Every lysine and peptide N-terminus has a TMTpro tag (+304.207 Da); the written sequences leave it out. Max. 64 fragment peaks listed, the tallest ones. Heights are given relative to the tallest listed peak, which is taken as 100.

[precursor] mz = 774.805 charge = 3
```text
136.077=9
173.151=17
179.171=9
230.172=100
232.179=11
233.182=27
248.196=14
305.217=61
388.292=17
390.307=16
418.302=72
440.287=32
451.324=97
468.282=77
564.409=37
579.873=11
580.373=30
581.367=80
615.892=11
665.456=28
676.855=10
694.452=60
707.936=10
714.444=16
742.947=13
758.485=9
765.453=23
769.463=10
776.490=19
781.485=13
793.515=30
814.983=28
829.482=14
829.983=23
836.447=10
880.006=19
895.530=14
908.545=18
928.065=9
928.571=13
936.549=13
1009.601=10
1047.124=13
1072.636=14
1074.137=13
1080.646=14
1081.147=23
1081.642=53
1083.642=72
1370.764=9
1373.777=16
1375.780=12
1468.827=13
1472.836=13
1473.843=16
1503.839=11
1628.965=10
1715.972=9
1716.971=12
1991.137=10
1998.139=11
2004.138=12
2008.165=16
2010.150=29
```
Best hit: YLISNSKDQTIK - 99%
Molecular formula: C86[13C]21H179N19[15N]6O30 | Calculated monoisotopic mass: 2321.3776 Da | Explained intensity: 49% | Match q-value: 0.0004 | Protein match: DDB1- and CUL4-associated factor 11 (Dcaf11, Q91VU6) | Position in protein: 369-380 | Species: Mus musculus | Measured neutral mass: 2321.393 Da | Residues the ladder does not order: S6-K7
Annotation: 451.324 = y1, 581.367 = b2, 468.282 = b1, 305.217 = intact tag, 694.452 = b3, 564.409 = y2, 440.287 = a1, 793.515 = y4, 665.456 = y3, 814.983 = y9++, 765.453 = b8++, 829.983 = b9++ 13C, 776.490 = y4-NH3, 880.006 = b10++, 908.545 = y5, 714.444 = y7++, 829.482 = b9++, 895.530 = b5, 936.549 = b11++, 781.485 = b4, 928.571 = y11++ 13C, 1628.965 = y9, 707.936 = b7++, 136.077 = immonium Y, 928.065 = y11++

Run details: The analysed material came from Mus musculus. The study examines how protein solubility changes in mouse neocortex during aging, profiling the insoluble proteome (insolubilome) as a readout of proteostasis. Neocortex tissue fractions from mice of different ages were labelled with 18-plex TMT, pooled and fractionated, so every run contains all conditions. The proteins underwent trypsin digestion. Acquisition details: instrument Orbitrap Exploris 480, fragmentation HCD.